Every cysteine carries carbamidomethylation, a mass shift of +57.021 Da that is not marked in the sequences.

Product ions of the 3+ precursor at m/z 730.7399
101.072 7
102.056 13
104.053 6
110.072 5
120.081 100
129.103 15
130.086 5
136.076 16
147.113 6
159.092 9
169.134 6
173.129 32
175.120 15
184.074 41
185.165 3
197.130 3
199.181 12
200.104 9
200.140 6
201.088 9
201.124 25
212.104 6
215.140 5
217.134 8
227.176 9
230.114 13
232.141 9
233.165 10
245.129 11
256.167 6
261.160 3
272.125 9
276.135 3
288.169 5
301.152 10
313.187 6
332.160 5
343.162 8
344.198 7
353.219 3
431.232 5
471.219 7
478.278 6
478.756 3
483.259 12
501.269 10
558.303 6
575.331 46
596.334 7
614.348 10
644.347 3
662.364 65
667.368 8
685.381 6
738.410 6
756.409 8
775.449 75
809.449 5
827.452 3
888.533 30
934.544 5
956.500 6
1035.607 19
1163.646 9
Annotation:
175.120: y1
232.141: y2
478.278: y4
575.331: y5
288.169: y5^2+
662.364: y6
775.449: y7
888.533: y8
1035.607: y9
1163.646: y11
201.124: b2
501.269: b5
614.348: b6
685.381: b7
956.500: b10
558.303: y5-NH3
644.347: y6-H2O
483.259: b5-H2O
596.334: b6-H2O
738.410: b8-H2O
809.449: b9-H2O
173.129: a2
197.130: internal LT-H2O
199.181: internal LI-CO
200.104: internal QA
201.088: internal AE
212.104: internal TQ-H2O
215.140: internal LT
217.134: internal PF-CO
227.176: internal LI
230.114: internal TQ
233.165: internal FL-CO
245.129: internal PF
256.167: internal AIA
261.160: internal FL
272.125: internal AAE
276.135: internal GAF
301.152: internal TQA
313.187: internal QAI
332.160: internal SPF
343.162: internal AAAE
344.198: internal PFV
431.232: internal SPFV
101.072: immonium Q
102.056: immonium E
120.081: immonium F
Putative peptide: SLTQAIAAAEAGAFLISPFVGR (99%)
PTMs: none | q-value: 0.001 | From protein: Transaldolase (NCU02136, Q7SE40) | Residues: 162-183 | Cleavage: one end was not made by the enzyme | Order not shown by the fragments: S1-L2, T3-A5, A8-E10, G12-A13, F19-V20

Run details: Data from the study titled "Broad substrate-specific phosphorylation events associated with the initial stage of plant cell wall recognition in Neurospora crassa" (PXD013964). The sample under study is from Neurospora crassa. Experimental condition: strain: FGSC 2489; genotype: wild type; medium: Vogel's salts, pre-grown on 2% sucrose; treatment: cellobiose; dose: 0.5%; time: 2 minute. Protein cleavage by trypsin. MS used: Q Exactive.